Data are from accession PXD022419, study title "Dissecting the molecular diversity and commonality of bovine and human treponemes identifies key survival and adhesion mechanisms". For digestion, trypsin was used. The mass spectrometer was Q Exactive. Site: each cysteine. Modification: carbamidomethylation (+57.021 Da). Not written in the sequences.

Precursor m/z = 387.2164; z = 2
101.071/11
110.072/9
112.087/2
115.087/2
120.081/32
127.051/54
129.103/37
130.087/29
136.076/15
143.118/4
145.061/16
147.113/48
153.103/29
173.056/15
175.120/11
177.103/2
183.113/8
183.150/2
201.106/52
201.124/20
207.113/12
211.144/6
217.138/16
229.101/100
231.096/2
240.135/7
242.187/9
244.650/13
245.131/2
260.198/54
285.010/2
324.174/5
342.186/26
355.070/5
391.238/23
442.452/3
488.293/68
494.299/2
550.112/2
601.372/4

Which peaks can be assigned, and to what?
y1 = 147.113; y2 = 260.198; y3 = 391.238; y4 = 488.293; y4^2+ = 244.650; y5 = 601.372; b2 = 173.056; y1-H2O = 129.103; y1-NH3 = 130.087; y2-H2O = 242.187; a2 = 145.061; int. LPM = 342.186

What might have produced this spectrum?
GDLPMIK
Confidence in the match: near certain

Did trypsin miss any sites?
None were missed.

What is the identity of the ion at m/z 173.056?
The peak at m/z 173.056 belongs to b2, i.e. the first 2 residues (GD), charge 1+.

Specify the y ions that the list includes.
y1, y2, y3, y4 and y5.

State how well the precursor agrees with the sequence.
The computed m/z is 387.2149; the error is therefore +3.8 ppm.